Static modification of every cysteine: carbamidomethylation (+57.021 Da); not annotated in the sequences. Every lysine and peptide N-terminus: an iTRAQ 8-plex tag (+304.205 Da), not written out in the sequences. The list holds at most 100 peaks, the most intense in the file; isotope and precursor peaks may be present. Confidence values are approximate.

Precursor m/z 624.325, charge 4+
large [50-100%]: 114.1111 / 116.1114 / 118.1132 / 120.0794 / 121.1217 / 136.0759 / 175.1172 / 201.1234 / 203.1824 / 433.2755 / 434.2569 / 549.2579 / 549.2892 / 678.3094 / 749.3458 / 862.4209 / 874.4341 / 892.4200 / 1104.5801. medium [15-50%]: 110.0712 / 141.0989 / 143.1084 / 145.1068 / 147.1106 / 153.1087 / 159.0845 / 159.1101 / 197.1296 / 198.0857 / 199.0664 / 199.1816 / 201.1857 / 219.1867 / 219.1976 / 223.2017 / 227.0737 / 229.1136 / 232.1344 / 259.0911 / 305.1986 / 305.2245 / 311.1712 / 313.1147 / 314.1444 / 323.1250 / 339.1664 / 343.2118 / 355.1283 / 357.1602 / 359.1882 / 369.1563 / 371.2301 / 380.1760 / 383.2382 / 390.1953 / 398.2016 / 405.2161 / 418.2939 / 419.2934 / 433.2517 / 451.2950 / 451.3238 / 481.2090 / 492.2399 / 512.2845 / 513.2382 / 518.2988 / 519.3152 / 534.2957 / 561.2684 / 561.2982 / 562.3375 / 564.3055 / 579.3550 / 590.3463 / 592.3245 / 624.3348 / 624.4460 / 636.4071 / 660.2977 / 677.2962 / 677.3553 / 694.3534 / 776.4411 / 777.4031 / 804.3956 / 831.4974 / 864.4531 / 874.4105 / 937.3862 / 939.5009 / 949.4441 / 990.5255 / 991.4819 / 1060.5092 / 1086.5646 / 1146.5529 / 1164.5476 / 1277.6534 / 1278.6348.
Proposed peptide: QEDQSVLILSQSLAEGSTER, probability 0.99
Mods: only the fixed ones | Elemental formula: C97[13C]7H176N29[15N]O40 | Calculated mass: 2493.2865 Da | Bonds covered: 14 of 19 | Organism: Felis catus
Fragment annotation:
114.11,tag reporter
116.11,tag reporter
118.11,tag reporter
121.12,tag reporter
175.12,y1+
405.22,y3+
433.28,b1+
492.24,y4+
549.26,y5+
660.30,y6-H2O+
678.31,y6+
749.35,y7+
862.42,y8+
874.41,b5-H2O+
892.42,b5+
949.44,y9+
991.48,b6+
1060.51,y10-NH3+
1086.56,b7-H2O+
1104.58,b7+
1146.55,y11-H2O+
1164.55,y11+
1277.65,y12+

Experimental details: The sample comes from Felis catus. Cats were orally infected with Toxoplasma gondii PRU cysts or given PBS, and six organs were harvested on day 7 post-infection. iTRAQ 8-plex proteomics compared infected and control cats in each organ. Digestion of the proteins employed trypsin. Run on TripleTOF 5600.